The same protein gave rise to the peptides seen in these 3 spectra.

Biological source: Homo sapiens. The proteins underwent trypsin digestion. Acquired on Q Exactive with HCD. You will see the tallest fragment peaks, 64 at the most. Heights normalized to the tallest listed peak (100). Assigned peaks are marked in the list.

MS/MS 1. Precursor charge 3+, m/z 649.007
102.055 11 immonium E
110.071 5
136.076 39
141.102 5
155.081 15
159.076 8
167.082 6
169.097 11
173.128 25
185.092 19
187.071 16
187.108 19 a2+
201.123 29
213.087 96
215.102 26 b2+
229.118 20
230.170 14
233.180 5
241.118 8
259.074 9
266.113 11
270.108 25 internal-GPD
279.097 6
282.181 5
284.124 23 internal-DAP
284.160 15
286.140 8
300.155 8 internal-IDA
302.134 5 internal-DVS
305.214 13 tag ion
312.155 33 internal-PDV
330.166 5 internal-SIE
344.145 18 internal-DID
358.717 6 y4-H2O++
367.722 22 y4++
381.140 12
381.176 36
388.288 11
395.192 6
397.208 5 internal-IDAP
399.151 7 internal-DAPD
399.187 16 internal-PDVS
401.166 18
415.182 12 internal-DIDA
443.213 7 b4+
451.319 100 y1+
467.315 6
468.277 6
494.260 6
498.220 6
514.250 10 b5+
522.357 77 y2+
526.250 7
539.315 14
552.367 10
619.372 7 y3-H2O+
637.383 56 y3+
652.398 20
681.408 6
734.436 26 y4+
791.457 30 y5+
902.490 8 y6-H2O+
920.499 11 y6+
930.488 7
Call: VDIDAPDVSIEGPDAK(tmtpro), 99%

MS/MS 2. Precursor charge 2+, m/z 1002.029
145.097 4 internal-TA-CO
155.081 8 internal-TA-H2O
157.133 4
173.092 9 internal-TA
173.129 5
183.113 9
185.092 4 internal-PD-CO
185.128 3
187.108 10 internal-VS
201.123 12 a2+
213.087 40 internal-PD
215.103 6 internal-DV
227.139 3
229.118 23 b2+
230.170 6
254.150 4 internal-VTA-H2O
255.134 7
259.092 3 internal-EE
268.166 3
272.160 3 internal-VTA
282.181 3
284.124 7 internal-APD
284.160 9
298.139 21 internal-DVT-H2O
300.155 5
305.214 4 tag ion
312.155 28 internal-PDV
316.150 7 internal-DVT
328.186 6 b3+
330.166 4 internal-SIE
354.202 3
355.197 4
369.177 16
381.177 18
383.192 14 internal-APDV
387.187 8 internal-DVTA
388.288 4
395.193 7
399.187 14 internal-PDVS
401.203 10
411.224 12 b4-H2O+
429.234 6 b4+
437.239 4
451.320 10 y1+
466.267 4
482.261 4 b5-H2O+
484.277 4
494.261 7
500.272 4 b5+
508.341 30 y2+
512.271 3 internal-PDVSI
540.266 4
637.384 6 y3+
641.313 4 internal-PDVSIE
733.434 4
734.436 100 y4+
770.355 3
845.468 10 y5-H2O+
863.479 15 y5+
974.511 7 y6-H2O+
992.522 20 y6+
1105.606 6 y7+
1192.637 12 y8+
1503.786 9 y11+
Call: IDVTAPDVSIEEPEGK(tmtpro), 99%

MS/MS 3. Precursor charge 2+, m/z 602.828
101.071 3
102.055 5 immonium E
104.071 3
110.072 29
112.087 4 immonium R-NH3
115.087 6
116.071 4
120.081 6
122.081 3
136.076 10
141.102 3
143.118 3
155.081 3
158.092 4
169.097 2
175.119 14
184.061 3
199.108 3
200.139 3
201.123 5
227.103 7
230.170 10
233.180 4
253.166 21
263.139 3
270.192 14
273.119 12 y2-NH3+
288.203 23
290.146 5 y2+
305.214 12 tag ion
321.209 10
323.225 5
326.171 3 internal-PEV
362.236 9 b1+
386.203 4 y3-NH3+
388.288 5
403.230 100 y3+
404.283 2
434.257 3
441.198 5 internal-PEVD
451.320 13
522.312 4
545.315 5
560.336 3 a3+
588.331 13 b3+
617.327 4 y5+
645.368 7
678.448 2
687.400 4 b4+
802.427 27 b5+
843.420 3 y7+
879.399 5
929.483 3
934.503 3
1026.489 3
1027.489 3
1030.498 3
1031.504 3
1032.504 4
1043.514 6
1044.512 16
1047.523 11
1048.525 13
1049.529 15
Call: (tmtpro)-GPEVDIRD, 95%

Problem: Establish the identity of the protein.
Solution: Neuroblast differentiation-associated protein AHNAK (AHNAK, Q09666).